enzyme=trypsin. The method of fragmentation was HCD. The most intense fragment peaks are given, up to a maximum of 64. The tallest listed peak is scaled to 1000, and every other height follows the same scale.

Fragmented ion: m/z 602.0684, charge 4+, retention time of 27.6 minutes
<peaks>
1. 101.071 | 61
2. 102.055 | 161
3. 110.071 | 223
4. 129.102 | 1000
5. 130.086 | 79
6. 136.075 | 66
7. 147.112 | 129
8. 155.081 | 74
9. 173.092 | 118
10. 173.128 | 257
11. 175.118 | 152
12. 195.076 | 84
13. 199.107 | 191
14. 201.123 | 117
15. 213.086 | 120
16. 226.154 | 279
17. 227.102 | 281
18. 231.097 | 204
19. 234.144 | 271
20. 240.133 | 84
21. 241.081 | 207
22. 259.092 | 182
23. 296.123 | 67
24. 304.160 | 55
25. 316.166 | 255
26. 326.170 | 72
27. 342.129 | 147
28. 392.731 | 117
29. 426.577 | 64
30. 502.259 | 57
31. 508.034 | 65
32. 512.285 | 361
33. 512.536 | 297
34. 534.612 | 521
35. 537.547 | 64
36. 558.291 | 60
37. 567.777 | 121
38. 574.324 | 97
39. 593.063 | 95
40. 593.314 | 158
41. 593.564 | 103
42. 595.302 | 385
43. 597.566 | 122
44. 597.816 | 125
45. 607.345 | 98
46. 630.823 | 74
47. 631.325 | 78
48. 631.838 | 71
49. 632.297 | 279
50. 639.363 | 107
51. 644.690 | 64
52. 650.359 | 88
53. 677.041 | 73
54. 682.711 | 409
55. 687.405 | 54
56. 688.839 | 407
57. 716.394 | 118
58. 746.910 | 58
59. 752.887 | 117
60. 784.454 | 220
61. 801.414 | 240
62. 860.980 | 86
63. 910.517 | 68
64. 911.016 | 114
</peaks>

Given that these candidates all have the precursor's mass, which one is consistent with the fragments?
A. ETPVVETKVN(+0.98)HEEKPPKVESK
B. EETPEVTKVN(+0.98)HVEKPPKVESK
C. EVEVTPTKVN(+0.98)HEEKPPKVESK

Option B: EETPEVTKVN(+0.98)HVEKPPKVESK. Per candidate, the matched b and y ions number 6 for A, 15 for B and 6 for C.

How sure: near certain
Ion assignments: 102.055 [a1], 110.071 [imm H], 129.102 [y1-H2O], 130.086 [y1-NH3], 147.112 [y1], 173.092 [y3-H2O^2+], 231.097 [a2], 234.144 [y2], 241.081 [b2-H2O], 259.092 [b2], 326.170 [int. PEV], 342.129 [b3-H2O], 392.731 [y7^2+], 426.577 [y11^3+], 512.285 [y18^4+], 512.536 [y18^4+ iso1], 537.547 [y19^4+], 574.324 [y15^3+], 597.566 [parent-H2O^4+], 597.816 [parent-NH3^4+], 607.345 [y16^3+], 639.363 [y11^2+], 650.359 [y17^3+], 682.711 [y18^3+], 687.405 [y6], 716.394 [y19^3+], 784.454 [y7], 860.980 [y15^2+], 910.517 [y16^2+], 911.016 [y16^2+ iso1]